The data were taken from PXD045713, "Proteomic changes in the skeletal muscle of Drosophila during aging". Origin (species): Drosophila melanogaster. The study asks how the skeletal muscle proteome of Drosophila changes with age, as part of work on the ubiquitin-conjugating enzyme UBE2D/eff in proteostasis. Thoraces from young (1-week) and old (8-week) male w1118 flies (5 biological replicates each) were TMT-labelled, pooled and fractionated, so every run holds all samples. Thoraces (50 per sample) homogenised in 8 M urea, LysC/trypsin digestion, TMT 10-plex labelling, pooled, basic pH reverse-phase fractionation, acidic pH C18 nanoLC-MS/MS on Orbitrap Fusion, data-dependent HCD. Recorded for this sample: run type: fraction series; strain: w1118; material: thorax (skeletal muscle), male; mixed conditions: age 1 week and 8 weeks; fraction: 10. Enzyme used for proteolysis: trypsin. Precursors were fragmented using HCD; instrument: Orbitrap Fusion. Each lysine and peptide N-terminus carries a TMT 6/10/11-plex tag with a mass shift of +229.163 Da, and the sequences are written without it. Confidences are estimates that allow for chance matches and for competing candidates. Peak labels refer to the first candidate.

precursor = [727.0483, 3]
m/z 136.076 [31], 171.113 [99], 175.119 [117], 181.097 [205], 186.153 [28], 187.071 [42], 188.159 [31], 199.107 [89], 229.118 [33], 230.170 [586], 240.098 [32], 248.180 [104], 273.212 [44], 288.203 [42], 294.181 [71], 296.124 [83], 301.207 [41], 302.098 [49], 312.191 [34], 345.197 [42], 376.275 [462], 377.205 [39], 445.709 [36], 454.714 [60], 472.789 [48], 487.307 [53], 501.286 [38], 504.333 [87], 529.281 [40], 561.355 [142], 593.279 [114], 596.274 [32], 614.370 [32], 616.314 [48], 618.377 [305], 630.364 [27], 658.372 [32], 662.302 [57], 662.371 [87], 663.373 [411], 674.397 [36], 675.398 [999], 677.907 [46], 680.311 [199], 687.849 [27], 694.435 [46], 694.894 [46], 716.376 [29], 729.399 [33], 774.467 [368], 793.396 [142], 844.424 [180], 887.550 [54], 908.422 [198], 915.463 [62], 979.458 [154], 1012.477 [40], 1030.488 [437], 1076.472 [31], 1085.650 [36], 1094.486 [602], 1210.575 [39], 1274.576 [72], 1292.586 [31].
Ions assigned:
int(PT-CO)	171.113
int(PT-H2O)	181.097
int(DA)	187.071
int(PT)	199.107
int(LD)	229.118
tag ion	230.170
int(PTL-H2O)	294.181
int(DAD)	302.098
int(PTL)	312.191
y1	376.275
b1	377.205
y2-NH3	487.307
y2	504.333
b3-CH4SO	529.281
y3	561.355
b3	593.279
b4-CH4SO	616.314
y4	618.377
y5-NH3	658.372
b4-H2O	662.302
y5	675.398
b4	680.311
b5-CH4SO	729.399
y6	774.467
b5	793.396
b6-CH4SO	844.424
y7	887.550
b6	908.422
b7-CH4SO	915.463
b7	979.458
b8-CH4SO	1030.488
b8-H2O	1076.472
y9	1085.650
b8	1094.486
b10-H2O	1274.576
b10	1292.586
Putative peptide: M[Oxidation]SESLDADPTLVGGGQK
Match probability: 0.99
Also possible: none
Elemental formula: C86[13C]8H157N21[15N]2O33S
Theoretical neutral mass: 2178.1244 Da
Precursor error: -0.6 ppm
Intensity explained: 79%
From protein: Ras-related protein Rab-3 (Rab3, P25228)
Observed mass: 2178.123 Da